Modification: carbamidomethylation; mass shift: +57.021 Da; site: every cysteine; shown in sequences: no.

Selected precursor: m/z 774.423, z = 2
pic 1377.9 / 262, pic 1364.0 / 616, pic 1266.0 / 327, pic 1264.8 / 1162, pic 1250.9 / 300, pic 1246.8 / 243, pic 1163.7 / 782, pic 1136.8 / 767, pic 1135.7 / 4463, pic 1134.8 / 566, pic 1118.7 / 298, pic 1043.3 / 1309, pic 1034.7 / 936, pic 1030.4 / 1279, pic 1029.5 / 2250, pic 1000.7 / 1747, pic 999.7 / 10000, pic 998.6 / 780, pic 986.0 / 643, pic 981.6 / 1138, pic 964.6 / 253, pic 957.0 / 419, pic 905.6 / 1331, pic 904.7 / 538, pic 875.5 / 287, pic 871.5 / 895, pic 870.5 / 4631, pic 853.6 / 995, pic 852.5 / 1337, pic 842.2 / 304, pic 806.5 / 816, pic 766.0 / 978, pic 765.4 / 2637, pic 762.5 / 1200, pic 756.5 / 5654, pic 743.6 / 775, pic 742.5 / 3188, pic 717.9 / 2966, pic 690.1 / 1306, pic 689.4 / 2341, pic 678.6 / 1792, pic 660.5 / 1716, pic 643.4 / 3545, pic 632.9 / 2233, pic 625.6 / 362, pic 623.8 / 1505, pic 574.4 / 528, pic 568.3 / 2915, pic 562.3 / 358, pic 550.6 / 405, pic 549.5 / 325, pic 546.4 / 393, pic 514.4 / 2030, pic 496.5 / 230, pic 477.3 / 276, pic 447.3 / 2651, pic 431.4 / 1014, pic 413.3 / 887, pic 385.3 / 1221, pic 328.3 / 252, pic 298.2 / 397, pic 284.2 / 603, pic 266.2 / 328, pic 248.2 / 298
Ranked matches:
- LGLEK[Label:13C(6)15N(2)]EQVEESIR[Label:13C(6)15N(4)] - 99%
Modified residues: a heavy SILAC label on K5 and a heavy SILAC label on R13
Chemical formula: C53[13C]12H112N12[15N]6O24
Calculated monoisotopic mass: 1546.8322 Da
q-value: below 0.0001
From protein: Pyrroline-5-carboxylate reductase (proC, Q99TZ0)
Taxon: Staphylococcus aureus
Observed mass: 1546.831 Da
Fragment annotation:
- 298.2: y2 +IR[Label:13C(6)15N(4)]
- 385.3: y3 +S
- 514.4: y4 +E
- 643.4: y5 +E
- 742.5: y6 +V
- 870.5: y7 +Q
- 999.7: y8 +E
- 1135.7: y9 +K[Label:13C(6)15N(2)]
- 568.3: y9^2
- 1264.8: y10 +E
- 632.9: y10^2
- 1377.9: y11 +L
- 689.4: y11^2
- 717.9: y12^2 +G
- 284.2: b3 +LGL
- 413.3: b4 +E
- 549.5: b5 +K[Label:13C(6)15N(2)]
- 678.6: b6 +E
- 806.5: b7 +Q
- 905.6: b8 +V
- 1034.7: b9 +E
- 1163.7: b10 +E
- 1250.9: b11 +S
- 496.5: y4-H2O
- 852.5: y7-H2O
- 981.6: y8-H2O
- 1118.7: y9-NH3
- 1246.8: y10-H2O
- 266.2: b3-H2O
- 660.5: b6-H2O
- 765.4: p-H2O^2
- 743.6: y6 13C
- 871.5: y7 13C
- 1000.7: y8 13C
- 1136.8: y9 13C
- 1266.0: y10 13C

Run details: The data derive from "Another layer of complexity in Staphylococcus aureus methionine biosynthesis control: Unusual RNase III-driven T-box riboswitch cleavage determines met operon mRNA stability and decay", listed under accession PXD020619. This one is from Staphylococcus aureus subsp. aureus str. Newman. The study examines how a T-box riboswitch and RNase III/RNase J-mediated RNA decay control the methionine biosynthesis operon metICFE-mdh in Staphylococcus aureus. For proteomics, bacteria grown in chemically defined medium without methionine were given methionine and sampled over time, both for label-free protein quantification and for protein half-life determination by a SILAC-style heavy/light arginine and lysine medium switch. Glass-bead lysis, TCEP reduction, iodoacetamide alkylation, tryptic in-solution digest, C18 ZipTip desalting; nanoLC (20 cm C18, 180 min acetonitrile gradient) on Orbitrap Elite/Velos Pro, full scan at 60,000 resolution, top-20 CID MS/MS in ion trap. Proteolysis: trypsin. MS2 resolution: low (0.5 m/z tolerance).